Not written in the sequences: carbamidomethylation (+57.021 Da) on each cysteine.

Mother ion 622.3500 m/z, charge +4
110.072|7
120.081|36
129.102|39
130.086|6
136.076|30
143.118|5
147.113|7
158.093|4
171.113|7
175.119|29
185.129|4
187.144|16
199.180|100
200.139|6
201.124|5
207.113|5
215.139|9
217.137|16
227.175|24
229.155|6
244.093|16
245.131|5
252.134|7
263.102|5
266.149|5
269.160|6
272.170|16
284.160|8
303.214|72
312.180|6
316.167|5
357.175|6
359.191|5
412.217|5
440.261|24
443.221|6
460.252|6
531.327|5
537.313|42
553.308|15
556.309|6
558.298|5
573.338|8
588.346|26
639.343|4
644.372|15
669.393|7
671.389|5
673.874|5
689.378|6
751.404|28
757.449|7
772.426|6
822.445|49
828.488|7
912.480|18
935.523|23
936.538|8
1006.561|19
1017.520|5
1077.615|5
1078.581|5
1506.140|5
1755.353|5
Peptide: GLNVMRIINEPTAAAIAYGLDKR, probability 90%
Formula: C109H184N32O32S; Monoisotopic mass: 2485.3475 Da; Intensity explained: 38%; Cleavages seen: 11 of 22; Protein: Endoplasmic reticulum chaperone BiP (HSPA5, P11021); Position in protein: 192-214; Order taken from the database: G1-L2, N3-E10, P11-A13, L20-D21
Identified fragments:
110.072|7 [unassigned]
120.081|36 [unassigned]
129.102|39 [unassigned]
130.086|6 [unassigned]
136.076|30 [imm. Y]
143.118|5 [a2]
147.113|7 [unassigned]
158.093|4 [y1-NH3]
171.113|7 [b2]
175.119|29 [y1]
185.129|4 [unassigned]
187.144|16 [unassigned]
199.180|100 [unassigned]
200.139|6 [unassigned]
201.124|5 [unassigned]
207.113|5 [unassigned]
215.139|9 [unassigned]
217.137|16 [unassigned]
227.175|24 [unassigned]
229.155|6 [unassigned]
244.093|16 [unassigned]
245.131|5 [unassigned]
252.134|7 [unassigned]
263.102|5 [unassigned]
266.149|5 [unassigned]
269.160|6 [unassigned]
272.170|16 [unassigned]
284.160|8 [unassigned]
303.214|72 [y2]
312.180|6 [unassigned]
316.167|5 [unassigned]
357.175|6 [int INE]
359.191|5 [unassigned]
412.217|5 [int PTAAA]
440.261|24 [b8-H2O++]
443.221|6 [unassigned]
460.252|6 [unassigned]
531.327|5 [y4]
537.313|42 [unassigned]
553.308|15 [unassigned]
556.309|6 [unassigned]
558.298|5 [unassigned]
573.338|8 [unassigned]
588.346|26 [y5]
639.343|4 [unassigned]
644.372|15 [unassigned]
669.393|7 [unassigned]
671.389|5 [unassigned]
673.874|5 [y13++]
689.378|6 [unassigned]
751.404|28 [y6]
757.449|7 [unassigned]
772.426|6 [unassigned]
822.445|49 [y7]
828.488|7 [unassigned]
912.480|18 [unassigned]
935.523|23 [y8]
936.538|8 [unassigned]
1006.561|19 [y9]
1017.520|5 [unassigned]
1077.615|5 [y10]
1078.581|5 [unassigned]
1506.140|5 [unassigned]
1755.353|5 [unassigned]

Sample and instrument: The sample was taken from Homo sapiens. Which fragmentation method? HCD.